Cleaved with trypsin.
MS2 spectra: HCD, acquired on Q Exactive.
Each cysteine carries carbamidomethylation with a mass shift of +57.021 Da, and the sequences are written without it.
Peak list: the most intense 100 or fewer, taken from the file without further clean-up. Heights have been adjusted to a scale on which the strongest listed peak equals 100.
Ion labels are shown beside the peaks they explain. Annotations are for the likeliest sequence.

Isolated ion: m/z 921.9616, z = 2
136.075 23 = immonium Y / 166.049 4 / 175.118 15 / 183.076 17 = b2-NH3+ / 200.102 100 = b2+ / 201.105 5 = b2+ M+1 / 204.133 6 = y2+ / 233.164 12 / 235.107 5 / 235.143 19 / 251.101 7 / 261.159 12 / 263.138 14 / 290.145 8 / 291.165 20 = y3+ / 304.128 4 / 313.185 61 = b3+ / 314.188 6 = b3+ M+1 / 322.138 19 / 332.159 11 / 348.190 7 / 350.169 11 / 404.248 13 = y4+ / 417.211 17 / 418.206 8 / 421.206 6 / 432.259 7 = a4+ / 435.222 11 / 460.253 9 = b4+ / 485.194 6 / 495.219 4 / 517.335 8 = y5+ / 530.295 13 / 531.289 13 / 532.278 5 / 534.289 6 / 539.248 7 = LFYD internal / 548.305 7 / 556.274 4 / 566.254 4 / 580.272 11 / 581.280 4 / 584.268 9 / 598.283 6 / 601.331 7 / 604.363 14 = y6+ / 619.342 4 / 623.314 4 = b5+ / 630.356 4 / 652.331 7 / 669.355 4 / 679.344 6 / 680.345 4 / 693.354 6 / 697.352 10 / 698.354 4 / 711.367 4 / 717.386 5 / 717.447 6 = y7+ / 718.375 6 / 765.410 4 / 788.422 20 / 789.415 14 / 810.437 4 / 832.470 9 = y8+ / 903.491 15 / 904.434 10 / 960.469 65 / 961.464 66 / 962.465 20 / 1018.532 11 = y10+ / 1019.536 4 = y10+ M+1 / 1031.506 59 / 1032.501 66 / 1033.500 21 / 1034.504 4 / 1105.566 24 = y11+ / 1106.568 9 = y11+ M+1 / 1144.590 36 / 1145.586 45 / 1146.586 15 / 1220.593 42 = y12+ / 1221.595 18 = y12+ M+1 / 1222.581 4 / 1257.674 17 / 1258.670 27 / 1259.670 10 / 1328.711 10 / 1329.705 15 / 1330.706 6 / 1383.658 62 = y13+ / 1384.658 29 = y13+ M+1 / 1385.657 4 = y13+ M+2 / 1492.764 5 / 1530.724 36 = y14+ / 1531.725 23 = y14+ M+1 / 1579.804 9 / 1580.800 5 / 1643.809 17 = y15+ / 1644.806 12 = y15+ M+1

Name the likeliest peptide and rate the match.
1. AQLFYDSDADLSLLSGK (secure)
Likely also present: YVSYALLAGDASVLQDR (2+, m/z 920.98): y1+ 175.118, b2+ 263.138, y2+ 290.145, b3+ 350.169, y3+ 418.206, y4+ 531.289, b5+ 584.268, y5+ 630.356, b6+ 697.352, y6+ 717.386, y7+ 788.422, b7+ 810.437, y9+ 960.469, y10+ 1031.506, y11+ 1144.590, y12+ 1257.674, y13+ 1328.711